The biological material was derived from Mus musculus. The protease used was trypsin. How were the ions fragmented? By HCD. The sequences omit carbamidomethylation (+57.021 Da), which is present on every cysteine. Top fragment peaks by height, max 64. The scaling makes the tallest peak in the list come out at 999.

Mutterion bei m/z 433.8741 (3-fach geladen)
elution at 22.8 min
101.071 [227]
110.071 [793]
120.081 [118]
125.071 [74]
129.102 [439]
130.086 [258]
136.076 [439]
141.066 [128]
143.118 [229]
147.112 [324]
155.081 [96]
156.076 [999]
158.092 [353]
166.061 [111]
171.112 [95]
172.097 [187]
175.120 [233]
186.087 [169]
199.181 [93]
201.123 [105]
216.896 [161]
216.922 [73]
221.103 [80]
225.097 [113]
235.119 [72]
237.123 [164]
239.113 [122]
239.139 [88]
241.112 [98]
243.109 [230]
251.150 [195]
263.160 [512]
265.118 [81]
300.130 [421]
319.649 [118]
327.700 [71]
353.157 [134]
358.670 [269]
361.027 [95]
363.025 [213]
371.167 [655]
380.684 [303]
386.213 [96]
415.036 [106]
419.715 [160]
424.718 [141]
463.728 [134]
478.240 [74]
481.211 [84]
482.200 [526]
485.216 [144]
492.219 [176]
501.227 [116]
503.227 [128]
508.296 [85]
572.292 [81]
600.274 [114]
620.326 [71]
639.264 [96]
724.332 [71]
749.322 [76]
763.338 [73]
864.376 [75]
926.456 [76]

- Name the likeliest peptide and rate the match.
  NAIHTYTQAGSH
Estimated confidence: 99%

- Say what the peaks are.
  156.076 is y1; 110.071 is imm(H); 371.167 is y4; 482.200 is y5-NH3; 136.076 is imm(Y); 300.130 is y3; 158.092 is a2; 243.109 is y2; 101.071 is imm(Q); 251.150 is int IH; 492.219 is y9-H2O++; 186.087 is b2; 237.123 is int TY-CO; 353.157 is y4-H2O; 503.227 is int HTYT; 239.113 is int HT; 501.227 is y9++; 600.274 is y6; 225.097 is y2-H2O; 241.112 is y5-H2O++; 481.211 is y5-H2O; 265.118 is int TY; 221.103 is int HT-H2O; 864.376 is y8; 763.338 is y7

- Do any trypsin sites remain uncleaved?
  No, none.